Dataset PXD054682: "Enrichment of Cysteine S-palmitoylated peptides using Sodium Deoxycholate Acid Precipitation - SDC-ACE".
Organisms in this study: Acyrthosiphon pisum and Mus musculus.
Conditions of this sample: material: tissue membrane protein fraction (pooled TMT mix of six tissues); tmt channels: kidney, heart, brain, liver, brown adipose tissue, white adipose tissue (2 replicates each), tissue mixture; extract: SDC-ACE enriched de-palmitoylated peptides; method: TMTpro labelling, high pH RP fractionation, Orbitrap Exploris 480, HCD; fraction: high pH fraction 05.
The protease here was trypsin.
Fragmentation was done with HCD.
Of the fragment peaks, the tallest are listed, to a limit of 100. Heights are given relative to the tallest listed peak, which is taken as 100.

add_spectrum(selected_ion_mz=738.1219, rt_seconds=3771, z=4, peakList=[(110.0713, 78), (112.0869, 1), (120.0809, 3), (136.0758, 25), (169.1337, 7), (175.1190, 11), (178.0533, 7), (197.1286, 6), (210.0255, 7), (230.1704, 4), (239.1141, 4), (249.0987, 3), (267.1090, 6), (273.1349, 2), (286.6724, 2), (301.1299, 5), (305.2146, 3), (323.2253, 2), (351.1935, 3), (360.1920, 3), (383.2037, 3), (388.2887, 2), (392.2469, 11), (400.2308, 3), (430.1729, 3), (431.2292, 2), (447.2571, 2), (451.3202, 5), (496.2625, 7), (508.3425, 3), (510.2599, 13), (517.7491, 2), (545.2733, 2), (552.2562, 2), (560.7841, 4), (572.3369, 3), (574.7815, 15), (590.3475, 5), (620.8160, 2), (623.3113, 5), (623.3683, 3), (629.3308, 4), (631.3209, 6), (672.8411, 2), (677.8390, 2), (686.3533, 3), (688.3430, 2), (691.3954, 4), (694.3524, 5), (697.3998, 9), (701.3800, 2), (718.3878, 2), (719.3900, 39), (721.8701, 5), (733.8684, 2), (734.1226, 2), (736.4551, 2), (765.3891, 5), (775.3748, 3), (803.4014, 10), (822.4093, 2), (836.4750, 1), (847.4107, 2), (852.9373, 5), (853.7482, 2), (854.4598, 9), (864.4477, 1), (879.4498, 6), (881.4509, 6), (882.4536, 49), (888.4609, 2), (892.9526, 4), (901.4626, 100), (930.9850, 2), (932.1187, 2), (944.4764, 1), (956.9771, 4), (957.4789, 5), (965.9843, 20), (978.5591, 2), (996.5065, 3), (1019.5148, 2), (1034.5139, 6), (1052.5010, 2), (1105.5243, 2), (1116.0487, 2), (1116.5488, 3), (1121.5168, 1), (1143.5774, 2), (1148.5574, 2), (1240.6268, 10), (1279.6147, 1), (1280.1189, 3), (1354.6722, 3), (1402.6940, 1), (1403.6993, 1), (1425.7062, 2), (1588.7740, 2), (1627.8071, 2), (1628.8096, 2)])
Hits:
* [TMTpro]-SPTEYHEPVYANPFC[Carbamidomethyl]RPVTPQR | firm
Mods: a TMTpro tag on the N-terminus and carbamidomethylation on C15
Elemental formula: C126[13C]7H198N34[15N]2O38S
Precursor error: +0.7 ppm
From protein: Palmdelphin (Palmd, Q9JHU2)
Location: 252-273
Taxon: Mus musculus
Precursor neutral mass: 2948.458 Da
Order not shown by the fragments: P2-T3, P13-R16, P17-T19, P20-Q21
Annotated peaks: 110.0713 Imm-H | 112.0869 Imm-R-NH3 | 120.0809 Imm-F | 136.0758 Imm-Y | 169.1337 int. PV-CO | 175.1190 y1 | 197.1286 int. PV | 239.1141 int. HE-CO | 249.0987 int. HE-H2O | 267.1090 int. HE | 273.1349 int. YH-CO | 301.1299 int. YH | 305.2146 tag ion | 360.1920 int. PVY | 383.2037 y3-NH3 | 392.2469 b1 | 400.2308 y3 | 430.1729 int. EYH | 431.2292 int. PVYA | 510.2599 b6^2 | 545.2733 int. PVYAN | 572.3369 b3-H2O | 574.7815 b7^2 | 590.3475 b3 | 620.8160 y10-NH3^2 | 623.3113 b8^2 | 629.3308 y10^2 | 672.8411 b9^2 | 677.8390 y11-NH3^2 | 686.3533 y11^2 | 691.3954 a4 | 697.3998 y6 | 701.3800 b4-H2O | 719.3900 b4 | 721.8701 y12^2 | 733.8684 prec-NH3^4 | 734.1226 prec-NH3^4 M+1 | 803.4014 y13^2 | 836.4750 y7-NH3 | 852.9373 y14^2 | 854.4598 a5 | 864.4477 b5-H2O | 882.4536 b5 | 892.9526 y15-NH3^2 | 901.4626 y15^2 | 956.9771 y16-H2O^2 | 957.4789 y16-NH3^2 | 965.9843 y16^2 | 996.5065 y8-NH3 | 1019.5148 b6 | 1034.5139 y17^2 | 1116.0487 y18^2 | 1116.5488 y18^2 M+1 | 1143.5774 y9-NH3 | 1148.5574 b7 | 1240.6268 y10-NH3 | 1279.6147 y21^2 | 1280.1189 y21^2 M+1 | 1354.6722 y11-NH3 | 1425.7062 y12-NH3 | 1588.7740 y13-NH3